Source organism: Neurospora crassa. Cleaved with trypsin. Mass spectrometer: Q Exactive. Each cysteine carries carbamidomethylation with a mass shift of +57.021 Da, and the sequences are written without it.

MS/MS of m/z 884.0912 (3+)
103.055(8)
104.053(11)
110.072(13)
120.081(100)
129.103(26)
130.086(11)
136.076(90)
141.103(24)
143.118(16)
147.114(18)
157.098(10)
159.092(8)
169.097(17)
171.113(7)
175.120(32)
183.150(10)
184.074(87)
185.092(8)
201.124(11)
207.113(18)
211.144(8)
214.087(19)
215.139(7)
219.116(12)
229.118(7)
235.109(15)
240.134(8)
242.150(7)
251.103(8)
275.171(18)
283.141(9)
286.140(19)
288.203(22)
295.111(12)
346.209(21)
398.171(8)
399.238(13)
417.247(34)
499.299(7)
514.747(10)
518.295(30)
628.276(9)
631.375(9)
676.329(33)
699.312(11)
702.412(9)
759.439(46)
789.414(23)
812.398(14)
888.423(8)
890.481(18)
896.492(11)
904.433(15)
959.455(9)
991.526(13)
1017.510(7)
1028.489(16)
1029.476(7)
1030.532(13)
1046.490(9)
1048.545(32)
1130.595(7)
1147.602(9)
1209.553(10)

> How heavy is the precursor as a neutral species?
First m/z − 1.00728, then × 3: 2649.252 Da.

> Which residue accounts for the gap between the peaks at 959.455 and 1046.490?
Gap of 87.035 observed, consistent with residue mass 87.032 for serine (S).

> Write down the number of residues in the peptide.
It has 26 residues.

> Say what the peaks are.
147.114	y1+
275.171	y3+
346.209	y4+
417.247	y5+
518.295	y6+
631.375	y7+
702.412	y8+
759.439	y9+
890.481	y10+
991.526	y11+
1048.545	y12+
1147.602	y13+
169.097	b2+
699.312	b7+
812.398	b8+
959.455	b9+
1046.490	b10+
1209.553	b11+
129.103	y1-H2O+
130.086	y1-NH3+
201.124	y2-NH3+
1030.532	y12-H2O+
1130.595	y13-NH3+
1028.489	b10-H2O+
1029.476	b10-NH3+
141.103	a2+
157.098	internal VG
185.092	internal PS
207.113	internal FS-CO
215.139	internal IT
235.109	internal FS
242.150	internal GAI
251.103	internal SY
286.140	internal PST
295.111	internal FM(ox)
398.171	internal FSY
628.276	internal PPSTNM
104.053	imm(M)
120.081	imm(F)
136.076	imm(Y)

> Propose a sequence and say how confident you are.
{"APPSTNMLFSYFM(ox)VGTMGAITAAGAK": 0.99}

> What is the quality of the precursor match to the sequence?
The error is -4.6 ppm relative to the theoretical m/z of 884.0953.

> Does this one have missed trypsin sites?
Count: 0.